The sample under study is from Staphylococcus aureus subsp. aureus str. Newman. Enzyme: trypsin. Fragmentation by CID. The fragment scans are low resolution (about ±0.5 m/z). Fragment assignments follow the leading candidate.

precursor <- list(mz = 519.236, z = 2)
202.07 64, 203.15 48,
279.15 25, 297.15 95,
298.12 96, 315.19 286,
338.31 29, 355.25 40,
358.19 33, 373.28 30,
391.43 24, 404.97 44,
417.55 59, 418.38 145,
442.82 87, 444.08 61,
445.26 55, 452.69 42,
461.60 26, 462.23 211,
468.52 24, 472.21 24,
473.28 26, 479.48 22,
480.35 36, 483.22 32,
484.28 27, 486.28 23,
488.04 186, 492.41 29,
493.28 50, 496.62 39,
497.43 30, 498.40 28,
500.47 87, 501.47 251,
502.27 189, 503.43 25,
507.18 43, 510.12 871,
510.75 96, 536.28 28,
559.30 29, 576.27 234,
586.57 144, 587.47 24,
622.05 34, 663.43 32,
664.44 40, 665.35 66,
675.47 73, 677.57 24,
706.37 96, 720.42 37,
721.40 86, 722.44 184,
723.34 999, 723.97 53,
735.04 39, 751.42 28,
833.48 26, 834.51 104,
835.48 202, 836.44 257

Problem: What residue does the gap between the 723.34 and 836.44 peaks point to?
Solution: The separation is 113.10, consistent with leucine or isoleucine (L/I) at residue mass 113.08.

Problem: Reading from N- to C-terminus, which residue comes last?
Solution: Residue: aspartate (D).

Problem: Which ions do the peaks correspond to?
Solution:
723.34: y6
836.44: y7
202.07: b2
315.19: b3
706.37: y6-NH3
297.15: b3-H2O
298.12: b3-NH3
462.23: y4 or b4
576.27: y5 or b5
510.12: p-H2O(2+)

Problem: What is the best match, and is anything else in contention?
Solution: NSIFNGDRD
Probability correct: 99%
Runners-up: none

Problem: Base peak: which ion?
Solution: The identity of the m/z 723.34 peak is y6: the last 6 residues (FNGDRD), charge 1+.

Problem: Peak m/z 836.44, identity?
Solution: The signal at m/z 836.44 is annotated y7: the last 7 residues (IFNGDRD), charge 1+.